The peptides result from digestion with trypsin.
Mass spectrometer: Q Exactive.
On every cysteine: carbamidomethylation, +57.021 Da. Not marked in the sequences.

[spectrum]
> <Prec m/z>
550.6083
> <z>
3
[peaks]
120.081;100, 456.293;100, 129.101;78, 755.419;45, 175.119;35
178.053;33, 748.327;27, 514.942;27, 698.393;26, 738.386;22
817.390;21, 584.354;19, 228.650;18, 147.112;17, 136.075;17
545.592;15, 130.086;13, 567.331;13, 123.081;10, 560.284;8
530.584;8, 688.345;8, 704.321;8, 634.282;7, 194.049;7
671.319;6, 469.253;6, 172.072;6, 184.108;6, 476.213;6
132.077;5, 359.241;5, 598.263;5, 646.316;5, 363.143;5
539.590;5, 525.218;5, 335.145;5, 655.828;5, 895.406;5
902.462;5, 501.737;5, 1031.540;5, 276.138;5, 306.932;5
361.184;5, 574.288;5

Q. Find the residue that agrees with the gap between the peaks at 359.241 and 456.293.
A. With a residue mass of 97.053, proline (P) matches the gap of 97.052.

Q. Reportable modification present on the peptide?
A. Yes, it carries oxidation on M1.

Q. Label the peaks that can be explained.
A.
y1 +R	175.119
y3 +AL	359.241
y4 +P	456.293
y4^2	228.650
y5 +Q	584.354
y6 +N	698.393
y7 +G	755.419
b2 +M[Oxidation]K	276.138
b4 +AE	476.213
b6 +TG	634.282
b7 +N	748.327
b8 +F	895.406
y5-NH3	567.331
y7-NH3	738.386
b10-NH3^2	525.218
int(GN)	172.072
Imm-F	120.081

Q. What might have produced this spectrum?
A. M[Oxidation]KAETGNFGNQPALR (99%)

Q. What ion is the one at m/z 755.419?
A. Identity of m/z 755.419: y7 - the last 7 residues (GNQPALR), charge 1+.

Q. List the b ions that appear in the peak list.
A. b2, b4, b6, b7 and b8.

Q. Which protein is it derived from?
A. Vitellogenin-A2 (P18709), residues 1412 to 1426.